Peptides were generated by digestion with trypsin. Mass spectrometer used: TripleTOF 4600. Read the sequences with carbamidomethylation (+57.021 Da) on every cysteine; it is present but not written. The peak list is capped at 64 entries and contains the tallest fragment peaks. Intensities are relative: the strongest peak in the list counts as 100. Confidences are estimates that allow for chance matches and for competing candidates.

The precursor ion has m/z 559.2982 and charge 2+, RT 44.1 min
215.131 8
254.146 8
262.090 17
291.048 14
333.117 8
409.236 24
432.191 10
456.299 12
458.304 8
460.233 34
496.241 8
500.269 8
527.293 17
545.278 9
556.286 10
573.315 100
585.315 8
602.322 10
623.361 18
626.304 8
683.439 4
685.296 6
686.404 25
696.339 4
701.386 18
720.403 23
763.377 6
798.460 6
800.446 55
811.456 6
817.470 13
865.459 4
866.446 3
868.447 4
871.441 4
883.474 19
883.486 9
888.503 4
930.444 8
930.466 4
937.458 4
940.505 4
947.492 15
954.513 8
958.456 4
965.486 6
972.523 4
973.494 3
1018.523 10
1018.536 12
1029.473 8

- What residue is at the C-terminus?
  R = arginine.

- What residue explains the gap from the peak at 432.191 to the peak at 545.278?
  The difference is 113.087, which corresponds to leucine or isoleucine (L/I), residue mass 113.084.

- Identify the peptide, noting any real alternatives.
  VAM[Oxidation]NILNNGR, 99%

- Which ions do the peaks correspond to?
  262.090 is internal M[Oxidation]N | 432.191 is b4+ | 460.233 is y4+ | 545.278 is b5+ | 556.286 is y5-NH3+ | 573.315 is y5+ | 686.404 is y6+ | 800.446 is y7+ | 868.447 is b8-H2O+ | 883.486 is y8-CH4SO+ | 930.444 is y8-NH3+ | 947.492 is y8+ | 1018.523 is y9+

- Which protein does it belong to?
  Very long-chain specific acyl-CoA dehydrogenase, mitochondrial (acadvl.L, A0A1L8H4A9), residues 315 to 324.

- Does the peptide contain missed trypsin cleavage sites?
  Count: 0.

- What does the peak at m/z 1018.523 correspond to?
  The peak at m/z 1018.523 belongs to y9+, i.e. the last 9 residues (AMNILNNGR), charge 1+.

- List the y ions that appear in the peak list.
  y4, y5, y6, y7, y8 and y9.